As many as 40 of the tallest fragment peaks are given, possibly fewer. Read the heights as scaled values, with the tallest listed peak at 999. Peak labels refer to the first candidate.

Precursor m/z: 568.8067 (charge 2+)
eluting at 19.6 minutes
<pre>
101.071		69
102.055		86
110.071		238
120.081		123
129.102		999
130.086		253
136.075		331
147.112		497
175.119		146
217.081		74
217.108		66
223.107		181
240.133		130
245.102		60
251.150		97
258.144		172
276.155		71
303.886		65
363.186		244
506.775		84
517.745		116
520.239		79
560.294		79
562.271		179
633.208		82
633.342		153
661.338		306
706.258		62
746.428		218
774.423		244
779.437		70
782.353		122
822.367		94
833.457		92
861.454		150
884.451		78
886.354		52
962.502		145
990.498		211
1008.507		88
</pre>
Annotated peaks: 147.112 -> y1 | 276.155 -> y2 | 363.186 -> y3 | 562.271 -> b4 | 661.338 -> b5 | 774.423 -> b6 | 861.454 -> b7 | 990.498 -> b8 | 129.102 -> y1-H2O | 130.086 -> y1-NH3 | 258.144 -> y2-H2O | 633.342 -> a5 | 746.428 -> a6 | 833.457 -> a7 | 962.502 -> a8 | 560.294 -> precursor-NH3++ | 101.071 -> imm. Q | 102.055 -> imm. E
Best match: RSW(kyn)QVISEK - 0.85
Calculated monoisotopic mass: 1135.5986 Da
Precursor mass error: +0.2 ppm
Share of listed intensity explained: 63%
Cleavages seen: 5 of 8
Protein match: Titin (TTN, Q8WZ42)
Location: 29420-29428
Protein's organism: Homo sapiens

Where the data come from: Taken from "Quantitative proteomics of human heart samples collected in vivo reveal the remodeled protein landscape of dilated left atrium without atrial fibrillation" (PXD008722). Sample source (organism): Homo sapiens. Experimental condition: material: right atrium biopsy; clinical group: mitral valve regurgitation; fraction: 12. Digestion of the proteins employed trypsin. The peptide ions were fragmented by HCD; the mass spectrometer was Q Exactive.